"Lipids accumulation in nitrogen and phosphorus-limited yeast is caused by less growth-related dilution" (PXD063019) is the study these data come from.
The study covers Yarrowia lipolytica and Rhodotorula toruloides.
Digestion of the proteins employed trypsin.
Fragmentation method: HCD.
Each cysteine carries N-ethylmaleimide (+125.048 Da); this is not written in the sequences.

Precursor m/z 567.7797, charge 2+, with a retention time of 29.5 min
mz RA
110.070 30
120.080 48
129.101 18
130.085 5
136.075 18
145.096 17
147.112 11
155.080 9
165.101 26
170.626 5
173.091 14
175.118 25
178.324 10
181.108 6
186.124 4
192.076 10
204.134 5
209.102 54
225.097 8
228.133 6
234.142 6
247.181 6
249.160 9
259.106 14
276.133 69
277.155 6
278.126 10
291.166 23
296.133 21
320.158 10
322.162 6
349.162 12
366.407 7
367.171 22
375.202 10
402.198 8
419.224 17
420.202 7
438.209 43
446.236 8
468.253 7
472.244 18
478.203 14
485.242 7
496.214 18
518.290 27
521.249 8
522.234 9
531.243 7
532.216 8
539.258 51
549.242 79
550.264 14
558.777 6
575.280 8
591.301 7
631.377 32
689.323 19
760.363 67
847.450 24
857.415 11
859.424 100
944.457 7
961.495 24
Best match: FQVANEEAAR
P(correct): 99%
PTMs: none; Explained intensity: 31%; Bond coverage: 6 of 9; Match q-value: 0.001
Labelled peaks: 175.118: y1, 575.280: y5, 760.363: y7, 859.424: y8, 276.133: b2, 375.202: b3, 446.236: b4, 689.323: b6, 485.242: y9-H2O++, 259.106: b2-NH3, 558.777: p-H2O++, 120.080: imm(F)